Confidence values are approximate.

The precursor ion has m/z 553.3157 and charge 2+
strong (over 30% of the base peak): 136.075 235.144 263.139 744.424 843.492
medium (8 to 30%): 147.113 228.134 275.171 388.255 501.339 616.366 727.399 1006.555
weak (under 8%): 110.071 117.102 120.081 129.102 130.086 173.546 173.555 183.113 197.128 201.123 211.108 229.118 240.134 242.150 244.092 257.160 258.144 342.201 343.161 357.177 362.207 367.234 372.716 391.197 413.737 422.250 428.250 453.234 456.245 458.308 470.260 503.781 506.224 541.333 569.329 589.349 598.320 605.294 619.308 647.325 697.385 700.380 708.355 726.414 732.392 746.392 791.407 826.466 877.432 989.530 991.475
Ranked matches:
1. VYVQDILQK | 0.99
Formula: C51H84N12O15 | Theoretical neutral mass: 1104.6179 Da | Intensity explained: 89% | Bond coverage: 8 of 8 | From protein: Nitric oxide synthase, inducible (Nos2, P29477) | Protein positions: 1048-1056 | Precursor neutral mass: 1104.617 Da
Annotation:
y1-H2O	129.102
y1-NH3	130.086
Imm-Y	136.075
y1	147.113
int DI-CO	201.123
int VQ	228.134
int DI	229.118
a2	235.144
int LQ	242.150
int QD	244.092
y2-H2O	257.160
y2-NH3	258.144
b2	263.139
y2	275.171
int DIL	342.201
int VQD	343.161
int QDI	357.177
b3	362.207
y6²⁺	372.716
y3	388.255
int YVQ	391.197
y7-NH3²⁺	413.737
y7²⁺	422.250
int VQDI	456.245
int QDIL	470.260
y4	501.339
y8²⁺	503.781
int YVQD	506.224
b5	605.294
y5	616.366
y6-H2O	726.414
y6-NH3	727.399
y6	744.424
y7-NH3	826.466
y7	843.492
y8-NH3	989.530
y8	1006.555

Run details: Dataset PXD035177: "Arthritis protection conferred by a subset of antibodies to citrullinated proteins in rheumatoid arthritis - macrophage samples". Biological source: Mus musculus. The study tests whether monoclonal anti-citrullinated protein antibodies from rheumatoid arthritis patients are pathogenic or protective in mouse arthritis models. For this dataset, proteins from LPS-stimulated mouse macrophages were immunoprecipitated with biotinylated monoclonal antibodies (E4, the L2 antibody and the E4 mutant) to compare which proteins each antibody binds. Recorded for this sample: material: macrophage protein extract; treatment: LPS stimulation overnight; dose: 500 ng/ml LPS; extract: immunoprecipitation with biotinylated monoclonal antibody. The proteins were cleaved with trypsin. Instrument: Orbitrap Fusion Lumos, HCD.